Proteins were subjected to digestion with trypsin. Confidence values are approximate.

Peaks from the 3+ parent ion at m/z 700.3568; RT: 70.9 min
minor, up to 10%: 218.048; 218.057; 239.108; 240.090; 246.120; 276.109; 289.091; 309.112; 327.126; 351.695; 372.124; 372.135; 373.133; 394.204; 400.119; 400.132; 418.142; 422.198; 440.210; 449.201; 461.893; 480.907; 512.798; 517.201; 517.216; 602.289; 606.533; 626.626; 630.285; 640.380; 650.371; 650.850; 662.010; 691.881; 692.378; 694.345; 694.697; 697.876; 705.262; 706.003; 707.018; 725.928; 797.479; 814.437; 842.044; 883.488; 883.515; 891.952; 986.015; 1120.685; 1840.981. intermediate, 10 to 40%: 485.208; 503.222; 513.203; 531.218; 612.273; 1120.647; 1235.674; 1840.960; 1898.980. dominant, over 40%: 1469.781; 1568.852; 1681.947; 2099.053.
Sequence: EAGC(cam)IVSFDPNLRPPLWK [high]
Calculated monoisotopic mass: 2098.0670 Da
Precursor mass error: -8.8 ppm
Matched intensity: 73%
Fragment assignments: 1568.852: y(13) | 1469.781: y(12) | 2099.053: p | 1681.947: y(14) | 1120.647: y(9) | 1898.980: y(16) | 612.273: b(6)-H2O | 531.218: b(5) | 513.203: b(5)-H2O | 1235.674: y(10) | 503.222: a(5) | 692.378: y(11)²⁺+i | 694.345: p-H2O³⁺ | 630.285: b(6) | 440.210: internal DPNL | 691.881: y(11)²⁺ | 602.289: a(6) | 327.126: internal DPN | 640.380: y(5) | 400.132: b(4)-H2O | 218.057: internal GC(cam) | 449.201: internal VSFD | 418.142: b(4) | 694.697: p-NH3³⁺